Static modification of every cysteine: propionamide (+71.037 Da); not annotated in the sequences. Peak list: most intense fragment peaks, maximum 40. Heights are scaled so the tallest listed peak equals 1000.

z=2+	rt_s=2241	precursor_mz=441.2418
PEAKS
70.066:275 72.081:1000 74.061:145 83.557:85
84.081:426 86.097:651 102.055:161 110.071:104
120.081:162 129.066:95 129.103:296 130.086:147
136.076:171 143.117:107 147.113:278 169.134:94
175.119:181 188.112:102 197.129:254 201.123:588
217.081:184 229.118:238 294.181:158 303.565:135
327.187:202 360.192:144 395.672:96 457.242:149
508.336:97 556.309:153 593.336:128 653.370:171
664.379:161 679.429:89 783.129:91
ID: VEPVYFK [98%]
Calculated mass: 880.4695 Da | Error: -0.5 ppm | Backbone bonds with an ion: 5 of 6 | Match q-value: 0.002 | Protein match: Cytoglobin (CYGB, E1BMU2)
Peak labels: 70.066 -> P immonium, 72.081 -> V immonium, 84.081 -> K-17 immonium, 102.055 -> E immonium, 120.081 -> F immonium, 129.103 -> y1-18, 130.086 -> y1-17, 136.076 -> Y immonium, 147.113 -> y1, 169.134 -> internal PV-28, 197.129 -> internal PV, 201.123 -> a2, 229.118 -> b2, 294.181 -> y2, 327.187 -> y5^2, 360.192 -> internal PVY, 457.242 -> y3, 556.309 -> y4, 653.370 -> y5

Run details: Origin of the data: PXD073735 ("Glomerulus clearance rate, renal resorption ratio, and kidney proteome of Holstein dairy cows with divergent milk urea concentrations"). Sample organism: Bos taurus. Recorded for this sample: strain: German Holstein; material: kidney cortex and medulla; medium: total mixed ration, 15% crude protein. Protease: trypsin. Instrument | Q Exactive HF.